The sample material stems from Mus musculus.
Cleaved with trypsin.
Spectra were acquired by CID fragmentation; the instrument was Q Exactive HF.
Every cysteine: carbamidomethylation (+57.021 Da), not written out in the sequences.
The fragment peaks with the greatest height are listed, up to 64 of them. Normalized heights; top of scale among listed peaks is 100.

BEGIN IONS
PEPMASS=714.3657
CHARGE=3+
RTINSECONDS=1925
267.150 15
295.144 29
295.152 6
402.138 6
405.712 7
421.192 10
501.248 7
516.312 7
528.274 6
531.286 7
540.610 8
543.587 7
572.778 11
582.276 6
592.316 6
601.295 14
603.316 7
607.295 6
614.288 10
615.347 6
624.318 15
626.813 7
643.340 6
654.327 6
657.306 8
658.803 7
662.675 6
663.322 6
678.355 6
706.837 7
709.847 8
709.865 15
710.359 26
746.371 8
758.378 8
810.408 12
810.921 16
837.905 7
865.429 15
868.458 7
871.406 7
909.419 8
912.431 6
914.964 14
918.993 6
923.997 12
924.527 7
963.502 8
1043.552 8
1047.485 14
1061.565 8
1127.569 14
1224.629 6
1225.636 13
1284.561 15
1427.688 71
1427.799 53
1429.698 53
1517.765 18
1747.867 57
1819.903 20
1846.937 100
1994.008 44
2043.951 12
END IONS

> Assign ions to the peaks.
y(5) = 601.295, y(9) = 1061.565, y(9)^2 = 531.286, y(10) = 1224.629, y(12)^2 = 709.865, y(13) = 1517.765, y(15) = 1747.867, y(16) = 1846.937, y(17) = 1994.008, b(2) = 295.144, y(9)-18 = 1043.552, y(15)-18^2 = 865.429, y(16)-18^2 = 914.964, a(2) = 267.150, int(HYSL) = 501.248

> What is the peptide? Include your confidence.
FFVETVGHYSLFLTHSEK
Estimated probability: 0.99
Close rivals: none

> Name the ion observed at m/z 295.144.
The ion observed at m/z 295.144 is b(2). It represents the first 2 residues (FF), charge 1+.

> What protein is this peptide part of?
DENN domain-containing protein 2B (Dennd2b, Q924W7), residues 1030 to 1047.

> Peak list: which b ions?
b2.